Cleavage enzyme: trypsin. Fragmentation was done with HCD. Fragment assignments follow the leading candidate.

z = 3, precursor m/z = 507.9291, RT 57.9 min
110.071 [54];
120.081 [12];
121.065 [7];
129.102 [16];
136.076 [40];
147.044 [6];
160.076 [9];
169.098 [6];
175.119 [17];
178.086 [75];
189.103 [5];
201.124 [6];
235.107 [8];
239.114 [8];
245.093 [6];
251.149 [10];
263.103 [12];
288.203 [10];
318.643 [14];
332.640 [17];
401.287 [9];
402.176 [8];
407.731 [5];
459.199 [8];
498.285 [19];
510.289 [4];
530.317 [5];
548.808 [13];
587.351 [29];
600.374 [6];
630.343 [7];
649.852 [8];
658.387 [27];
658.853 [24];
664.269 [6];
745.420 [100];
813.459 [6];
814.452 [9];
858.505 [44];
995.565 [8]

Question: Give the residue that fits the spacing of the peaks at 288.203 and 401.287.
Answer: The gap comes to 113.084. The residue that fits is leucine or isoleucine (L/I), residue mass 113.084.

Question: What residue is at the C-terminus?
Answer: R (arginine).

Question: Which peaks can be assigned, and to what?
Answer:
imm. H: 110.071
imm. Y: 136.076
y1: 175.119
a1: 178.086
internal-LS: 201.124
a2: 235.107
internal-TH: 239.114
b2-H2O: 245.093
internal-HL: 251.149
b2: 263.103
y2: 288.203
b5²⁺: 332.640
y3: 401.287
internal-YTH: 402.176
internal-GYTH: 459.199
y9²⁺: 498.285
y10²⁺: 548.808
y5: 587.351
y11²⁺: 630.343
y12-H2O²⁺: 649.852
y6: 658.387
y12²⁺: 658.853
b5: 664.269
y7: 745.420
y8: 858.505
y9: 995.565

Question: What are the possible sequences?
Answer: (ac)-YGYTHLSAGELLR, near certain, 99%

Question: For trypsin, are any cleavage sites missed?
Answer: No missed cleavages.